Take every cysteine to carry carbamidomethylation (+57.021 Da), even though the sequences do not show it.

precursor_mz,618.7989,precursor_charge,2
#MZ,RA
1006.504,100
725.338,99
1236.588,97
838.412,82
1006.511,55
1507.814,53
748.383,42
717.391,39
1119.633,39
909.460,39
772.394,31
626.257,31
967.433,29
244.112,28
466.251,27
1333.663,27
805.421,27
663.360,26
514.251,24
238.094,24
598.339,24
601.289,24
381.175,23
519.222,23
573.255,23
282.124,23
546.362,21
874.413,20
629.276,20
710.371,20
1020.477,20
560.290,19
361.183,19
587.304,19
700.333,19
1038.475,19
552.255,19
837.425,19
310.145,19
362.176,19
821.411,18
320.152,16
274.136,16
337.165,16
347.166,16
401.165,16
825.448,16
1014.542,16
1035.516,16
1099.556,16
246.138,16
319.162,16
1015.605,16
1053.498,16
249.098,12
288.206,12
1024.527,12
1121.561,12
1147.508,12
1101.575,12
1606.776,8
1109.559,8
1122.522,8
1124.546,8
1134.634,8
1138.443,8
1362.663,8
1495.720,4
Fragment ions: 1006.504 = y9, 725.338 = y6, 1236.588 = precursor, 838.412 = y7, 909.460 = y8, 626.257 = y5, 381.175 = b4-18, 310.145 = b3-18, 319.162 = y3
Best candidate: ETPAIVCFGDK
P(correct): 99%
Molecular formula: C54H85N13O18S
Calculated mass: 1235.5856 Da
Intensity explained: 30%
Backbone bonds with an ion: 6 of 10
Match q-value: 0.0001

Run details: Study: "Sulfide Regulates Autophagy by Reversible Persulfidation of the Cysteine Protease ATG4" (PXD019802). The sample under study is from Arabidopsis thaliana. Sample conditions: genotype: wild type; material: leaf; treatment: abscisic acid; time: 3 h; medium: soil; extract: persulfidated proteins (tag-switch, streptavidin enrichment). Protease for the digest: trypsin. The peptides were measured on TripleTOF 5600.